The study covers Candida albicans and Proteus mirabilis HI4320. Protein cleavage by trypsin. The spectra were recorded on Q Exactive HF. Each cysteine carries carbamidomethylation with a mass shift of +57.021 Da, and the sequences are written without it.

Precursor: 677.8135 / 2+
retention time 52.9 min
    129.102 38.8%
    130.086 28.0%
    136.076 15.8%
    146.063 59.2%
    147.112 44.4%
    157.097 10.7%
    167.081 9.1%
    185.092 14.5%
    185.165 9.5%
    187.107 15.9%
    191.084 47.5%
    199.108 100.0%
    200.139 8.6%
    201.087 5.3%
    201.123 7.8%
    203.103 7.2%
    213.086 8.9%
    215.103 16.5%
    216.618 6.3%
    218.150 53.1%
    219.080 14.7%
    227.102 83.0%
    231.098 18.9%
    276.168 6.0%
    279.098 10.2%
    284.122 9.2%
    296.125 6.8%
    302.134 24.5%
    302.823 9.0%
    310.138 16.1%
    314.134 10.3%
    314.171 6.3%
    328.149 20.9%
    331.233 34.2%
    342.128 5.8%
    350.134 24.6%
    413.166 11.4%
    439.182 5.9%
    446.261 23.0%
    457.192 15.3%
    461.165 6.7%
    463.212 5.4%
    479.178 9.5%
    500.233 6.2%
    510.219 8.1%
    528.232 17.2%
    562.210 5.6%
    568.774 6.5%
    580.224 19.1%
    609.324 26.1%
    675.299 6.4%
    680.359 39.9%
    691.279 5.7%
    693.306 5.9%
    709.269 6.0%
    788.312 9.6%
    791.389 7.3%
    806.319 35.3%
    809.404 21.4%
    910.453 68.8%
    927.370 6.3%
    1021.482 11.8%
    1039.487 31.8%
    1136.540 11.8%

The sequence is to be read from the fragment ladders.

The precursor is at m/z 677.8135, its charge is 2+, and its neutral mass is 1353.612 Da.

Start at 19.018 (water plus a proton) and follow the y series from the C-terminus:
y1 147.112: +128.094 = K
y2 218.150: +71.038 = A
y3 331.233: +113.083 = L/I
y4 446.261: +115.028 = D
y5 609.324: +163.063 = Y
y6 680.359: +71.035 = A
y7 809.404: +129.045 = E
y8 910.453: +101.049 = T
y9 1039.487: +129.034 = E
y10 1136.540: +97.053 = P
Intact peptide (MH+) less the final y ion: 218.08 = a gap (could be A + M(+15.99), or M + S, in either order)

So far the sequence reads {218.08}PETEAYDLAK, with masses in place of the unread parts. Mass does not tell L from I, so L stands for either.

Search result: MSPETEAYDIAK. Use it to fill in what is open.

The gap of 218.08 is MS, calculated 218.073.
Whole peptide: calculated 1353.612 Da, measured 1353.612.

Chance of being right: 99%
Identified fragments:
ion	m/z
y1 +K	147.112
y2 +A	218.150
y3 +I	331.233
y4 +D	446.261
y5 +Y	609.324
y6 +A	680.359
y7 +E	809.404
y8 +T	910.453
y9 +E	1039.487
y10 +P	1136.540
y10^2+	568.774
b2 +MS	219.080
y1-H2O	129.102
y1-NH3	130.086
y2-H2O	200.139
y2-NH3	201.123
y7-H2O	791.389
y9-H2O	1021.482
a2	191.084
TEA-H2O internal	284.122
SPE-H2O internal	296.125
TEA internal	302.134
PET-H2O internal	310.138
SPE internal	314.134
PET internal	328.149
AYD internal	350.134
PETE internal	457.192
EAYD internal	479.178
PETEA internal	528.232
Y immonium	136.076